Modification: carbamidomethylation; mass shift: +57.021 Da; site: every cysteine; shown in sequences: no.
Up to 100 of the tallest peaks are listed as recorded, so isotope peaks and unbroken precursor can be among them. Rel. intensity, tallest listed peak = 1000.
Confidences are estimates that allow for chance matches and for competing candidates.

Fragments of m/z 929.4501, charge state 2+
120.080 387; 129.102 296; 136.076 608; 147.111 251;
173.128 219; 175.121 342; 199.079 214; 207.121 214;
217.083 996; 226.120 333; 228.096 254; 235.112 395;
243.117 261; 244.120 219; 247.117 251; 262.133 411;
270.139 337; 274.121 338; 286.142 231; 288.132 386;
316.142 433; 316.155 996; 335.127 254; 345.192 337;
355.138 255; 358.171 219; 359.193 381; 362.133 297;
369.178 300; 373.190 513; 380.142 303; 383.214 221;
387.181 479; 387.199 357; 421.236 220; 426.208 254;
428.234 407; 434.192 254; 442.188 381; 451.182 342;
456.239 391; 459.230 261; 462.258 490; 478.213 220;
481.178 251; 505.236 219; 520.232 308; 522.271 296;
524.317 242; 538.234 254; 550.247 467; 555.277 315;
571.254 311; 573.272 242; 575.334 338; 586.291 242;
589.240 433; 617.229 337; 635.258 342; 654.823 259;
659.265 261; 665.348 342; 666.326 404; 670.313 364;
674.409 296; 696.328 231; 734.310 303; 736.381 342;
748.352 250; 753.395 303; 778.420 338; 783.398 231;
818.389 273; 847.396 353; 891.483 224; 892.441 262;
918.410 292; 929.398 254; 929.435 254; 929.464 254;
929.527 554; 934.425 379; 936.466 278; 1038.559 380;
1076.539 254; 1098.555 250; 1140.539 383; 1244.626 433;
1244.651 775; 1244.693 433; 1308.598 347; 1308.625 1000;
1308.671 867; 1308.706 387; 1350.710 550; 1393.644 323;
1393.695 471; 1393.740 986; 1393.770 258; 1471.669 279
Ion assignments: imm F (120.080), y1-H2O (129.102), imm Y (136.076), y1 (147.111), b2 (217.083), b3 (316.155), a4 (359.193), b4-H2O (369.178), b4 (387.181), y4 (462.258), b5 (550.247), y5 (575.334), y12^2 (654.823), y6 (674.409), y8 (936.466), y10 (1140.539), y12-CH4SO (1244.651), y12 (1308.671)
Best candidate: TDVAYPAGFM[+15.9949]DVISIDK (very strong)
Mods: oxidation on M10 | Bond coverage: 10 of 16 | Protein: 40S ribosomal protein S4 (Rps4l, Q3V1Z5) | Precursor neutral mass: 1856.886 Da

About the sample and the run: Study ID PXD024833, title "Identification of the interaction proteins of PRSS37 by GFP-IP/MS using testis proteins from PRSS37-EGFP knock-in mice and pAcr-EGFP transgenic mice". The sample was sourced from Mus musculus. The sample: material: testis; genotype: PRSS37-EGFP knock-in heterozygous; extract: anti-GFP immunoprecipitation. The peptides come from proteins digested with trypsin. Instrument | TripleTOF 5600.